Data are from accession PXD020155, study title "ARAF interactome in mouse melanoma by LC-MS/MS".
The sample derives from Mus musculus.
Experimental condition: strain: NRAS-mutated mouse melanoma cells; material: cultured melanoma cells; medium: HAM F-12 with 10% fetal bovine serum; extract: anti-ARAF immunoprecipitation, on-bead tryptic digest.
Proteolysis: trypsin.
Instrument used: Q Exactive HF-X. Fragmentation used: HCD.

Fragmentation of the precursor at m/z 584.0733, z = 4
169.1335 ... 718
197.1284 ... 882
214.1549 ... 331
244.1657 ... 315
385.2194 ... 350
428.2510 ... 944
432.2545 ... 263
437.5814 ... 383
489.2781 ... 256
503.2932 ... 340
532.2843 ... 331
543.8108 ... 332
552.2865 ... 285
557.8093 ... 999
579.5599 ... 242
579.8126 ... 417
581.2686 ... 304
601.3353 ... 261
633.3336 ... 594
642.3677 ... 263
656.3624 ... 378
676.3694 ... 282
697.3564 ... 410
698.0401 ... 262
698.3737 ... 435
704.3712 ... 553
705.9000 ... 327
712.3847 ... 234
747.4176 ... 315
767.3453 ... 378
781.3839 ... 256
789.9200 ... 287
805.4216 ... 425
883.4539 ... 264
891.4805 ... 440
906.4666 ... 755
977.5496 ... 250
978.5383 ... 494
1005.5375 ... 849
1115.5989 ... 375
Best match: QITNTRPLAHPVVTTATFHTK
How sure: 0.90
Not ruled out: none
Chemical formula: C104H169N31O30
Precursor error: -0.5 ppm
Intensity explained: 65%
Backbone bonds with an ion: 9 of 20
Protein's organism: Mus musculus
Neutral mass: 2332.264 Da
Order taken from the database: Q1-I2, T3-H10, P11-V12, H19-K21
Matched peaks:
internal-PV-CO: 169.1335
internal-PV: 197.1284
a2: 214.1549
y3: 385.2194
b9-H2O^2+: 489.2781
y4: 532.2843
b10-H2O^2+: 557.8093
p-H2O^4+: 579.5599
p-NH3^4+: 579.8126
y11^2+: 601.3353
y5: 633.3336
b12-NH3^2+: 656.3624
b6-NH3: 697.3564
y19^3+: 698.0401
y19^3+ isotope: 698.3737
y6: 704.3712
b13-NH3^2+: 705.9000
y7: 805.4216
y8: 906.4666
b9-H2O: 977.5496
b9-NH3: 978.5383
y9: 1005.5375
b10-NH3: 1115.5989